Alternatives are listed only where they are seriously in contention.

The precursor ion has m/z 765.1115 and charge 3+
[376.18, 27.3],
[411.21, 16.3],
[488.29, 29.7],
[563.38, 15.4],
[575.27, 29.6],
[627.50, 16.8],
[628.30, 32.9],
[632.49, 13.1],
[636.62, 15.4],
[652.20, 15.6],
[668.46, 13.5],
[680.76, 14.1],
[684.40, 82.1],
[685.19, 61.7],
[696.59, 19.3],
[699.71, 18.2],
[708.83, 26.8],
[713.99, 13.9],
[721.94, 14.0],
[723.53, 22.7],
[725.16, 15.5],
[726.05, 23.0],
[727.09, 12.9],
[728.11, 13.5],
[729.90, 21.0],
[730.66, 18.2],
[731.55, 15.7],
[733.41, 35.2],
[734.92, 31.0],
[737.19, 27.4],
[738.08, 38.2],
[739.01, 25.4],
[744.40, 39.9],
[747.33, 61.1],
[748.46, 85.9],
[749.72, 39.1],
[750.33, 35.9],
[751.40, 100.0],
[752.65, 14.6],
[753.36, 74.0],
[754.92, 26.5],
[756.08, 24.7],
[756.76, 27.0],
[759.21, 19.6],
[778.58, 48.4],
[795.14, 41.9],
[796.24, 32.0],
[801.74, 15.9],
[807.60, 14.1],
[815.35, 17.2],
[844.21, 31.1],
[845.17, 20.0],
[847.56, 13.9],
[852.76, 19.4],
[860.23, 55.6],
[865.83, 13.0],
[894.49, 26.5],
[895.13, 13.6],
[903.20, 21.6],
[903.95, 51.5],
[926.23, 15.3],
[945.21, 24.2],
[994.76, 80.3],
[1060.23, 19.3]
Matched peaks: y5 (575.27), y6 +Y (738.08), y7 +G (795.14), y8 +M (926.23), y13++ (725.16), b6 (844.21), b9++ +PLA (563.38), b10++ +E (628.30), b11++ +I (684.40), b12++ +M (749.72), b13++ +G (778.58), b14++ +Y (860.23), b15++ +S (903.95), b6 isotope (845.17)
Sequence: [TMT6plex]-VVLGFVPLAEIMGYSTVLR (90%)
PTMs: a TMT 6/10/11-plex tag on the N-terminus; Molecular formula: C105[13C]4H178N23[15N]O27S; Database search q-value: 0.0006; Protein's organism: Mus musculus; Precursor neutral mass: 2292.313 Da; Order not shown by the fragments: V1-V6, P7-A9, T16-R19

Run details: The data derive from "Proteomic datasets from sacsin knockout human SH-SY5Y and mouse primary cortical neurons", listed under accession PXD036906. Taxonomy: Mus musculus. Proteins were cut into peptides with trypsin. Fragmentation mode: CID. Fragment m/z values are accurate only to about 0.5.